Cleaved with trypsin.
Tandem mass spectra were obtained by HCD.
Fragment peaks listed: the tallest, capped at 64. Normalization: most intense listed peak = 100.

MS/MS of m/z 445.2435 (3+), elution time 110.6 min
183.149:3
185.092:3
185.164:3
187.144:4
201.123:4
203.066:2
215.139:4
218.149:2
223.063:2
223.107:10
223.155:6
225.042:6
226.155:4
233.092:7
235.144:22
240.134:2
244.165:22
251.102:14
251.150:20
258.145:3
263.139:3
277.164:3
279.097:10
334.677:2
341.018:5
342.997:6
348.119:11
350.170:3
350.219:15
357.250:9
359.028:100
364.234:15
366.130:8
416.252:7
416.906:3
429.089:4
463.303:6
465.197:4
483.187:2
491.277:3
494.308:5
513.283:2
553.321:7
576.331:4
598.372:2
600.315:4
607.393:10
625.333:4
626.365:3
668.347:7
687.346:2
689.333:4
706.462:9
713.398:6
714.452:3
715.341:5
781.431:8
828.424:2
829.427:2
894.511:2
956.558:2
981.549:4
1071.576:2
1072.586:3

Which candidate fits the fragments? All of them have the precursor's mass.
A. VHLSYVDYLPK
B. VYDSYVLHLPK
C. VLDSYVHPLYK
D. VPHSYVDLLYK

VYDSYVLHLPK, choice B.

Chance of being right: 99%
Peak assignments: 226.155 y2-H2O; 235.144 a2; 244.165 y2; 263.139 b2; 350.170 a3; 357.250 y3; 465.197 b4; 494.308 y4; 607.393 y5; 706.462 y6; 956.558 y8; 1071.576 y9; 1072.586 y9 13C
Probably mixed in: SPGLSLIDHQLR (3+, m/z 445.92): 185.092 b2; 553.321 y4; 668.347 y5; 781.431 y6; 894.511 y7; 981.549 y8